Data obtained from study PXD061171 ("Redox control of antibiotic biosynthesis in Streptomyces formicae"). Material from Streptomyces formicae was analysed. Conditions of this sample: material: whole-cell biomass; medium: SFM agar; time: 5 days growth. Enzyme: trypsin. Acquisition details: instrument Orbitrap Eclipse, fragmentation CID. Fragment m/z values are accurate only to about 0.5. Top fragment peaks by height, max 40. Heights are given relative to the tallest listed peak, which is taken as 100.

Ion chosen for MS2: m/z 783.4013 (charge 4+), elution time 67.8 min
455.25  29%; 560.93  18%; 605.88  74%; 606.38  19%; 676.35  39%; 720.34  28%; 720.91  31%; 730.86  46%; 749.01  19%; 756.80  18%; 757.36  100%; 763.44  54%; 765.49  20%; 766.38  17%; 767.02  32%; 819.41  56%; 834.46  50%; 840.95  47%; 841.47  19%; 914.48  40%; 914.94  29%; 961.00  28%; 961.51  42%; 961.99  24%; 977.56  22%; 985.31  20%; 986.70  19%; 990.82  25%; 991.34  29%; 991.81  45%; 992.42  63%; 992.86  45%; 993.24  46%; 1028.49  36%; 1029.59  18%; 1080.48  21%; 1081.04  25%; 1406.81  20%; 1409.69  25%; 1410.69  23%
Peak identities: b6^2+ = 605.88; b18^3+ = 819.41; y7 = 763.44; y8 = 834.46; b11^2+ = 840.95; b12^2+ = 914.48; y6 = 676.35; y10 = 1028.49; b3^2+ = 455.25; b9^2+ = 720.34; y18^2+ = 961.00; b15^2+ = 1081.04; y10 isotope = 1029.59
Rank 1: [TMTpro]-GK[TMTpro]DEGDGGDQIFFQGHASPGIYAR (90%)
Modifications: a TMTpro tag on the N-terminus and a TMTpro tag on K2
Formula: C126[13C]14H210N34[15N]4O43
Error: -0.1 ppm
Explained intensity: 38%
Cleavages seen: 10 of 23
From protein: Pyruvate dehydrogenase E1 component (KY5_2447, A0A291Q7I9)
Stretches of unproven order: G1-D3, E4-D6, G7-D9, Q10-I11, F13-Q14, P19-R24